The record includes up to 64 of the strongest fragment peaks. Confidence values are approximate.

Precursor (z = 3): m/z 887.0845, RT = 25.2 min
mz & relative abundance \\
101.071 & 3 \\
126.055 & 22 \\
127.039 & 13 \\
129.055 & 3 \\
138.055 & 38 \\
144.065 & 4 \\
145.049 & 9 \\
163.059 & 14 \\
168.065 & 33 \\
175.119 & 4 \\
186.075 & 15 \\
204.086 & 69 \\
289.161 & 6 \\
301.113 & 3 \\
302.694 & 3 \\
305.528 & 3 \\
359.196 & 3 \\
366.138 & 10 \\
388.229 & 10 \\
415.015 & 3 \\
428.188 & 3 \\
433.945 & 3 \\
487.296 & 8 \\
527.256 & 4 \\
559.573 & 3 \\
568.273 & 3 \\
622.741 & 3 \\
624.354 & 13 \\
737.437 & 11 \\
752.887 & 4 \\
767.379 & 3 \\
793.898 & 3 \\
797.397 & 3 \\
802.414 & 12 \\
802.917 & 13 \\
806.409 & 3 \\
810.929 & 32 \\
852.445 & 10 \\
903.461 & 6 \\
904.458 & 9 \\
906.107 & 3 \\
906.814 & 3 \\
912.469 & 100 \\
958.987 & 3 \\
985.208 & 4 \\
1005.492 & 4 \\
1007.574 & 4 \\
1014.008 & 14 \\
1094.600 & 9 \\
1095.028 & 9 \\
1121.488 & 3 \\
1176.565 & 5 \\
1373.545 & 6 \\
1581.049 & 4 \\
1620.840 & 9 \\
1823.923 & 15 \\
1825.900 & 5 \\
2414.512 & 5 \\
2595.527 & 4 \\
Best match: VNQNASNGVIHVVNR carrying about 1038 Da of N-glycan of unsettled composition - 90%
Precursor neutral mass: 2658.232 Da
Annotation: y1 = 175.119, y2 = 289.161, y3 = 388.229, y4 = 487.296, y5 = 624.354, y6 = 737.437, y9 = 1007.574, y10 = 1094.600, b5 = 527.256, y14-NH3^2+ = 752.887, HexNAc fragment = 138.055, HexNAc fragment = 144.065, HexNAc-2H2O = 168.065, HexNAc-H2O = 186.075, HexNAc = 204.086, HexHexNAc = 366.138, Y0^2+ = 810.929, Y1^2+ = 912.469, Y2^2+ = 1014.008, Y3^2+ = 1095.028, Y0 = 1620.840, Y1 = 1823.923, int. NQNA = 428.188, imm(Q) = 101.071

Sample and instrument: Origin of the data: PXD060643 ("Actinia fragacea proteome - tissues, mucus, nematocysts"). The sample was sourced from Actinia fragacea. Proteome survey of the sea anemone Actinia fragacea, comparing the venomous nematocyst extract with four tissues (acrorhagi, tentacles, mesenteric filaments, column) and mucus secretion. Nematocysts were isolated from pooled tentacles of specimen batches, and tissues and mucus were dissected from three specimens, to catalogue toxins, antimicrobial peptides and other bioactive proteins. Sample details: material: nematocysts; extract: SDT buffer protein extract, trypsin digest. Digestion was done with trypsin. MS/MS acquired on Q Exactive HF.